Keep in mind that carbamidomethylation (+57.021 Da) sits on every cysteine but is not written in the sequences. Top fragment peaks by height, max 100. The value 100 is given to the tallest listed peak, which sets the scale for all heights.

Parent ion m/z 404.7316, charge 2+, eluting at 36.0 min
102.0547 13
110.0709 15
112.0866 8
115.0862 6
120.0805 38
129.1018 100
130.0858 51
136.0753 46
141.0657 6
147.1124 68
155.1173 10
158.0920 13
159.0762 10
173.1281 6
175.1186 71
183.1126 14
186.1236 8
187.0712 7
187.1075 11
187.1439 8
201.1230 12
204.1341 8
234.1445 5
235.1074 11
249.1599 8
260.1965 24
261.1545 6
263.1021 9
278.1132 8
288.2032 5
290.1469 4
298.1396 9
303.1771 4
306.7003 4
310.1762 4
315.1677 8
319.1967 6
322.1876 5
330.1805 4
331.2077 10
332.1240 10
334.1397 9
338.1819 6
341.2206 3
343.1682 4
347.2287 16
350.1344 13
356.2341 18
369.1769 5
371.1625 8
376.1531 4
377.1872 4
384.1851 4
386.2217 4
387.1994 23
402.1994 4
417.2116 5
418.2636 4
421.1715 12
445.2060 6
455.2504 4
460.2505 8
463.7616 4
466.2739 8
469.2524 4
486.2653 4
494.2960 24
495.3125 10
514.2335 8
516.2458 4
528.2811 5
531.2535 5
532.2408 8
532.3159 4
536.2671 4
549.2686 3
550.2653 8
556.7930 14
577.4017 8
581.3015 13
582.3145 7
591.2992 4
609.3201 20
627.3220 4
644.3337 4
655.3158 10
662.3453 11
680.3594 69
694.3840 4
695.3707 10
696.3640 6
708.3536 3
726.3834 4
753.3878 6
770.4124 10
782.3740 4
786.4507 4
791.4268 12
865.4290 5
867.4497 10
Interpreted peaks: 147.1124 -> y1, 260.1965 -> y2, 347.2287 -> y3, 494.2960 -> y4, 609.3201 -> y5, 680.3594 -> y6, 315.1677 -> b3, 549.2686 -> b5, 662.3453 -> b6, 129.1018 -> y1-H2O, 130.0858 -> y1-NH3, 183.1126 -> b2-NH3, 298.1396 -> b3-NH3, 445.2060 -> b4-NH3, 531.2535 -> b5-H2O, 532.2408 -> b5-NH3, 644.3337 -> b6-H2O, 332.1240 -> internal DFS-H2O, 334.1397 -> internal ADF, 350.1344 -> internal DFS, 421.1715 -> internal ADFS, 120.0805 -> immonium F
Suggested sequence: KADFSLK
Estimated confidence: high, 99%
Modified residues: none; Cleavages seen: 6 of 6

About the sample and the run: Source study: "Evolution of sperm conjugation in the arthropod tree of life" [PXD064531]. Sample conditions: organism: Cuerna striata; material: spermatostyles (pooled from several males); extract: SDS-PAGE gel slice, in-gel tryptic digest; fraction: gel slice 2. Enzyme used for proteolysis: trypsin. The experiment used Orbitrap Fusion Lumos as its mass spectrometer.